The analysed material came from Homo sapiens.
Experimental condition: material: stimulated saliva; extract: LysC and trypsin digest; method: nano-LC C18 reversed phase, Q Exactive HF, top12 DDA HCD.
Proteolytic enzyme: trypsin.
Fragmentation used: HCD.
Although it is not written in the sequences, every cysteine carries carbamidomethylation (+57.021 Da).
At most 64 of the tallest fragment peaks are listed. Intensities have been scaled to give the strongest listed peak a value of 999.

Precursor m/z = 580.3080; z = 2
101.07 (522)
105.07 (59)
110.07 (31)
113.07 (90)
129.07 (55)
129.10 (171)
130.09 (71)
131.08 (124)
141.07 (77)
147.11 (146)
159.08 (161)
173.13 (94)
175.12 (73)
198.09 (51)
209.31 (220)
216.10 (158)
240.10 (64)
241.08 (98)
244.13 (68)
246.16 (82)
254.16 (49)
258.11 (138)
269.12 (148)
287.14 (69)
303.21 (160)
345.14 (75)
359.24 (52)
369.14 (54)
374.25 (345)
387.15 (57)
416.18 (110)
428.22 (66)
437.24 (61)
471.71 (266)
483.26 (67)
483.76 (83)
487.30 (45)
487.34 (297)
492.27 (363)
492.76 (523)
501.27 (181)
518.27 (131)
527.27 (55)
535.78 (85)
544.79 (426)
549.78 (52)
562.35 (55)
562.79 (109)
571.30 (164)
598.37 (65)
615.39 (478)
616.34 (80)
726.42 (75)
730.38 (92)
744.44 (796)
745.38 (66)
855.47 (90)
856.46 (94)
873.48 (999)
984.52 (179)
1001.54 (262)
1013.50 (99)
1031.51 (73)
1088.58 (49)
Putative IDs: {"ASQEEQIARK": "99%"}
PTMs: none | Formula: C47H82N16O18 | Calculated monoisotopic mass: 1158.5993 Da | Error: +1.9 ppm | Intensity explained: 78% | Protein match: Periplakin (PPL, O60437) | Residues: 1330-1339 | Organism: Homo sapiens | Observed mass: 1158.601 Da | Order not shown by the fragments: none
Assigned peaks:
101.07 (522) = immonium Q
105.07 (59) = ?
110.07 (31) = ?
113.07 (90) = ?
129.07 (55) = ?
129.10 (171) = y1-H2O
130.09 (71) = y1-NH3
131.08 (124) = a2
141.07 (77) = b2-H2O
147.11 (146) = y1
159.08 (161) = b2
173.13 (94) = ?
175.12 (73) = ?
198.09 (51) = SQ-H2O internal
209.31 (220) = ?
216.10 (158) = SQ internal
240.10 (64) = QE-H2O internal
241.08 (98) = ?
244.13 (68) = ?
246.16 (82) = ?
254.16 (49) = ?
258.11 (138) = QE internal
269.12 (148) = b3-H2O
287.14 (69) = b3
303.21 (160) = y2
345.14 (75) = SQE internal
359.24 (52) = ?
369.14 (54) = QEE-H2O internal
374.25 (345) = y3
387.15 (57) = QEE internal
416.18 (110) = b4
428.22 (66) = ?
437.24 (61) = y7²⁺
471.71 (266) = ?
483.26 (67) = ?
483.76 (83) = ?
487.30 (45) = ?
487.34 (297) = y4
492.27 (363) = y8-H2O²⁺
492.76 (523) = y8-NH3²⁺
501.27 (181) = y8²⁺
518.27 (131) = ?
527.27 (55) = ?
535.78 (85) = y9-H2O²⁺
544.79 (426) = y9²⁺
549.78 (52) = ?
562.35 (55) = ?
562.79 (109) = ?
571.30 (164) = precursor-H2O²⁺
598.37 (65) = y5-NH3
615.39 (478) = y5
616.34 (80) = ?
726.42 (75) = y6-H2O
730.38 (92) = ?
744.44 (796) = y6
745.38 (66) = ?
855.47 (90) = y7-H2O
856.46 (94) = y7-NH3
873.48 (999) = y7
984.52 (179) = y8-NH3
1001.54 (262) = y8
1013.50 (99) = b9
1031.51 (73) = ?
1088.58 (49) = y9